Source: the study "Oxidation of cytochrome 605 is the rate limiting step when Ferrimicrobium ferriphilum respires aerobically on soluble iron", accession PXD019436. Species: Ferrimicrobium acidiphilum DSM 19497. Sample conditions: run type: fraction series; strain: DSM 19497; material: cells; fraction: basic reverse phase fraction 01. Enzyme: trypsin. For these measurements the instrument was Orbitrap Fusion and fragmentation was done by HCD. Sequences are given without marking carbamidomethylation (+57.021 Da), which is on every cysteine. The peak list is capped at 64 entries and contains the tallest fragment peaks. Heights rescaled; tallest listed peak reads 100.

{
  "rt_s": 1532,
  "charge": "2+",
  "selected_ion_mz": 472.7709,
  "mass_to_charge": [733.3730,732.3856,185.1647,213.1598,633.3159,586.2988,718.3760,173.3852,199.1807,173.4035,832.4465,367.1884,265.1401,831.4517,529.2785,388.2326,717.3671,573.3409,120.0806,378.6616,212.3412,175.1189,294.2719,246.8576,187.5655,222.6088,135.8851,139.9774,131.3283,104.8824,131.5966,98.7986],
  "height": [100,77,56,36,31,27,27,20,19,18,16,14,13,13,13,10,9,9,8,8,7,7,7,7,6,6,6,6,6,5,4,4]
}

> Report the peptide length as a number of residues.
Length: 9 residues.

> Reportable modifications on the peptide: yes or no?
No, there is none to report.

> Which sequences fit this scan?
IVVNMGVGR - almost certain

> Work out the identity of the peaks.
[(175.1189, "y1"), (388.2326, "y4"), (633.3159, "y6"), (732.3856, "y7"), (831.4517, "y8"), (213.1598, "b2"), (185.1647, "a2")]

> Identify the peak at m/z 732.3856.
That peak, m/z 732.3856, is y7: the last 7 residues (VNMGVGR), charge 1+.

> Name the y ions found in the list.
y1, y4, y6, y7 and y8.